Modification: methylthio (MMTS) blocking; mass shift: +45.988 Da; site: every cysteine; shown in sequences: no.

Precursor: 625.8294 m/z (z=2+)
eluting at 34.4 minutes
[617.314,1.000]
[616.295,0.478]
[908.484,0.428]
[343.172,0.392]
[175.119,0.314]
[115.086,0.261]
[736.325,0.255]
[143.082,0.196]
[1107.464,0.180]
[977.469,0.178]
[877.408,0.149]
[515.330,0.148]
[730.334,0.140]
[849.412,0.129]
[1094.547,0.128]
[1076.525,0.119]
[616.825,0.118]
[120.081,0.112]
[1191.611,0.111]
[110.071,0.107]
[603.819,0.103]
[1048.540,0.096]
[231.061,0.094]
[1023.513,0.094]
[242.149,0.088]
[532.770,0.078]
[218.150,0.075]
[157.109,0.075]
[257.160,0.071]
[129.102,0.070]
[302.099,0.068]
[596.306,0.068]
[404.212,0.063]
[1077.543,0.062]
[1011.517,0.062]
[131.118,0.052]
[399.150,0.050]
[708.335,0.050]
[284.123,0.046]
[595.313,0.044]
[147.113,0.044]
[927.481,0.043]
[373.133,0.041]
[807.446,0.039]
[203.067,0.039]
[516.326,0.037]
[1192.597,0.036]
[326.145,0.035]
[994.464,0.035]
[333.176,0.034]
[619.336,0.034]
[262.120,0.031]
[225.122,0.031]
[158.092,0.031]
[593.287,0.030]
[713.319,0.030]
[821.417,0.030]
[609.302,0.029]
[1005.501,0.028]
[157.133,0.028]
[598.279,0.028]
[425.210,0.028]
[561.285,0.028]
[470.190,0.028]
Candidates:
- RADTYELQVR, 0.99
Modifications: none | Molecular formula: C53H87N17O18 | Monoisotopic mass: 1249.6415 Da | Backbone bonds with an ion: 7 of 9 | Measured neutral mass: 1249.644 Da | Order not shown by the fragments: T4-E6
Matched peaks: y(1)-H2O = 157.109, y(1)-NH3 = 158.092, y(1) = 175.119, internal LQ = 242.149, y(2)-NH3 = 257.160, b(3)-NH3 = 326.145, b(3) = 343.172, b(7)^2 = 425.210, y(4) = 515.330, precursor-H2O^2 = 616.825, precursor-NH3^2 = 617.314, a(6) = 708.335, b(6) = 736.325, a(7) = 821.417, b(7) = 849.412, y(7) = 908.484, b(8) = 977.469, y(8)-H2O = 1005.501, y(8) = 1023.513, y(9) = 1094.547

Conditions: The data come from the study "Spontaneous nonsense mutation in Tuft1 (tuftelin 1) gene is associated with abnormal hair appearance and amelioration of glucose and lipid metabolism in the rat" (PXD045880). The sample derives from Rattus norvegicus. The sample: strain: BXH6 recombinant inbred; material: liver; genotype: wild type. The proteins were cleaved with trypsin. Data were collected with HCD fragmentation on Orbitrap Exploris 480.